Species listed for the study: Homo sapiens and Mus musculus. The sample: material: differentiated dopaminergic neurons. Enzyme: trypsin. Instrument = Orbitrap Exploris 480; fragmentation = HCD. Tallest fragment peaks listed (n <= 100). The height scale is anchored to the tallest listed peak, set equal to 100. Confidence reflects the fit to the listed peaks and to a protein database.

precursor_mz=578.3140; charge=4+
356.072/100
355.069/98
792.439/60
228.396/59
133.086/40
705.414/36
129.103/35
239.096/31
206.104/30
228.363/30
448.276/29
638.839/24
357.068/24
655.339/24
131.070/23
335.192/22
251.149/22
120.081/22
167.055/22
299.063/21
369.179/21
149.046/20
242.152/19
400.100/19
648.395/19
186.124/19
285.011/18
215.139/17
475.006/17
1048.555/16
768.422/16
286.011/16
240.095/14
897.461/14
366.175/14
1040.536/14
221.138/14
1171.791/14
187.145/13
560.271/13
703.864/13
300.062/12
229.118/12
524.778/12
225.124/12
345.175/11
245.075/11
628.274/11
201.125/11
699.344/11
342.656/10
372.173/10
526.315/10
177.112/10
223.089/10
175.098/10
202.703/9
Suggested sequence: LHDPKGWITIDEISGSIITSK
How sure: 0.90
Also possible: none close
Mods: none; Chemical formula: C104H168N26O33; Theoretical neutral mass: 2309.2267 Da; Bond coverage: 9 of 20; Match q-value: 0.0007; Precursor neutral mass: 2309.227 Da; Residues the ladder does not order: L1-H2, P4-T9, I10-D11, E12-I13, S16-I17, T19-K21
Matched peaks: 129.103 = y1-H2O; 251.149 = b2; 335.192 = y3; 345.175 = ISGS internal; 366.175 = b3; 448.276 = y4; 524.778 = b9++; 638.839 = b11++; 648.395 = y6; 705.414 = y7; 792.439 = y8; 1048.555 = b9